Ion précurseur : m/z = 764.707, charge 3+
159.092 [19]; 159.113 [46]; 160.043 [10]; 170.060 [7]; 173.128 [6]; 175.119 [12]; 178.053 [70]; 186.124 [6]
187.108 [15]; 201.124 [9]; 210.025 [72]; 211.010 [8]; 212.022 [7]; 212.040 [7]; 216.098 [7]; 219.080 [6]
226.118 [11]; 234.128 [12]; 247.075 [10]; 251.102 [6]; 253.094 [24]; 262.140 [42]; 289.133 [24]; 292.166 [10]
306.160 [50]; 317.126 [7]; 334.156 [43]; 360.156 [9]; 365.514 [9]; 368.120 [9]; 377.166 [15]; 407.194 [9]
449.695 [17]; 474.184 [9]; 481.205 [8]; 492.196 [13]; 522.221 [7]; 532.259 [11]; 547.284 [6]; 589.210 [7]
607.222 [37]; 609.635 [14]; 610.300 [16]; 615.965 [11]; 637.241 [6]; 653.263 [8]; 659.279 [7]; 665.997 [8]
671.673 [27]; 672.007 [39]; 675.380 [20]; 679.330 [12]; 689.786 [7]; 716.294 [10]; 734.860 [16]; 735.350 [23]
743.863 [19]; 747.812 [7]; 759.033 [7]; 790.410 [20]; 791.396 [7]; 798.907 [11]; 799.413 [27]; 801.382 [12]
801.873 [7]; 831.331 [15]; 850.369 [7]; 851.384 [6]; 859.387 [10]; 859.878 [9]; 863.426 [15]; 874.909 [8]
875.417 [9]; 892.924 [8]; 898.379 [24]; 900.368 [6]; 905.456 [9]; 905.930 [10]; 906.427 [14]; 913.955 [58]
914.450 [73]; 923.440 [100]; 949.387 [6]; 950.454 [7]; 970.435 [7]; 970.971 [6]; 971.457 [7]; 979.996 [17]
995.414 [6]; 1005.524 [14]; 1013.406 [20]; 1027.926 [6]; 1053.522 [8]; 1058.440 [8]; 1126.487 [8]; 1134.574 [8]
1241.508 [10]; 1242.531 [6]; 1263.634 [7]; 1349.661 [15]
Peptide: WFLPFDHSQESKDATERAK - secure
Formula: C103H150N28O32
Calculated monoisotopic mass: 2291.0971 Da
Matched intensity: 33%
Cleavages seen: 11 of 18
Order not fixed by the main ion series: S8-Q9, S11-K12, A14-K19
Peak identities:
y6 675.380
y7 790.410
y9 1005.524
y10 1134.574
y12 1349.661
y13^2 743.863
y14^2 801.382
y15^2 874.909
y16^2 923.440
y16^3 615.965
y17^2 979.996
y18^2 1053.522
b2 334.156
y2-NH3 201.124
y13-H2O^2 734.860
y13-NH3^2 735.350
y16-H2O^2 914.450
y17-H2O^2 970.971
y17-NH3^2 971.457
a2 306.160
precursor-NH3^3 759.033
internal-PFD 360.156
imm. W 159.092
y15^2 iso1 875.417

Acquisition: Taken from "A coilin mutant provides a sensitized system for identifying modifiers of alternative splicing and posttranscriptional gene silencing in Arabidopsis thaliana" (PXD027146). The sample comes from Arabidopsis thaliana. Sample details: strain: Col-0; material: seedlings; time: 2 weeks old. Digestion: trypsin. MS2 spectra: HCD, acquired on Q Exactive.